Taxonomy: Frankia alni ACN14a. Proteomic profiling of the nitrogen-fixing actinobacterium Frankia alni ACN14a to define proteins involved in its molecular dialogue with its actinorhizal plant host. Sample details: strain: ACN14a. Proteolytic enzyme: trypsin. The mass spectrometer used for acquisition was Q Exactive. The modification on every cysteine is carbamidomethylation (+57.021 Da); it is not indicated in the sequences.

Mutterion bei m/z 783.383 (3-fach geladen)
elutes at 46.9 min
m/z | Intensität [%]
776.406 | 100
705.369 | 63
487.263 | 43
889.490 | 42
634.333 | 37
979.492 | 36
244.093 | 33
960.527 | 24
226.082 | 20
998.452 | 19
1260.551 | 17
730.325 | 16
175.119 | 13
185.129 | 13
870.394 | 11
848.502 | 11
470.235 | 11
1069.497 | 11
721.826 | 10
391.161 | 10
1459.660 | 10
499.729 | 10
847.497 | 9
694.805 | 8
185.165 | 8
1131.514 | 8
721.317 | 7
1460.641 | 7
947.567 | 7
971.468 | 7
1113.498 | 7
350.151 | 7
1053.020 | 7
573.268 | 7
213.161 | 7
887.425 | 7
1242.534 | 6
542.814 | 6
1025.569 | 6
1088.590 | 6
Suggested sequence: ENFPADRETAEQAIAAFPNTR [0.99]
Modified residues: none | Molecular formula: C101H154N30O35 | Monoisotopic mass: 2347.1193 Da | Explained intensity: 77% | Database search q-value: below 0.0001 | Species: Frankia alni | Observed mass: 2347.127 Da
Peaks accounted for: 175.119 -> y1; 487.263 -> y4; 634.333 -> y5; 705.369 -> y6; 776.406 -> y7; 889.490 -> y8; 960.527 -> y9; 1088.590 -> y10; 979.492 -> y18++; 1053.020 -> y19++; 244.093 -> b2; 391.161 -> b3; 1131.514 -> b10; 1260.551 -> b11; 694.805 -> b12++; 730.325 -> b13++; 470.235 -> y4-NH3; 226.082 -> b2-H2O; 1113.498 -> b10-H2O; 1242.534 -> b11-H2O; 721.317 -> b13-H2O++; 185.129 -> AI internal